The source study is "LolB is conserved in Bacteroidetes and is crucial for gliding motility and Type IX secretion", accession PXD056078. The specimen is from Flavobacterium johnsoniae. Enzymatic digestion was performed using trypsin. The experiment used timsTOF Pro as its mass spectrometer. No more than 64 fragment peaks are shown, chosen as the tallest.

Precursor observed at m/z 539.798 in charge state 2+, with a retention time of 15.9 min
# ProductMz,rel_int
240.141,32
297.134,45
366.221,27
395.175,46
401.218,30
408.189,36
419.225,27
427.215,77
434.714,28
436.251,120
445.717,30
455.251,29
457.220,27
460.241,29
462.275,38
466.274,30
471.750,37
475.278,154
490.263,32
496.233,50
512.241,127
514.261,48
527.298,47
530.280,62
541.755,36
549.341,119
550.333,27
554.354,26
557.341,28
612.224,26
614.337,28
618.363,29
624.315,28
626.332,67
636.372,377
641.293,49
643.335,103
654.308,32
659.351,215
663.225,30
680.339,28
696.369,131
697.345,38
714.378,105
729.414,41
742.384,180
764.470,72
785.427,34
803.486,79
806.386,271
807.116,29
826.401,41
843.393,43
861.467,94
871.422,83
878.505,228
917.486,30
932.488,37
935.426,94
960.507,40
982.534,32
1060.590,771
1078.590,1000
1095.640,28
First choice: EANKSIAFAK - 99%
Chemical formula: C48H79N13O15
Calculated mass: 1077.5819 Da
Bonds covered: 8 of 9
Organism: Flavobacterium johnsoniae
Residues the ladder does not order: F8-A9
Peak assignments:
401.22  internal ANKS
419.23  y4-NH3
436.25  y4
466.27  y9-H2O++
475.28  y9++
512.24  b5-H2O
549.34  y5
618.36  y6-H2O
636.37  y6
643.34  b6
696.37  b7-H2O
697.35  b7-NH3
714.38  b7
764.47  y7
861.47  y8-NH3
878.51  y8
932.49  b9
1078.59  precursor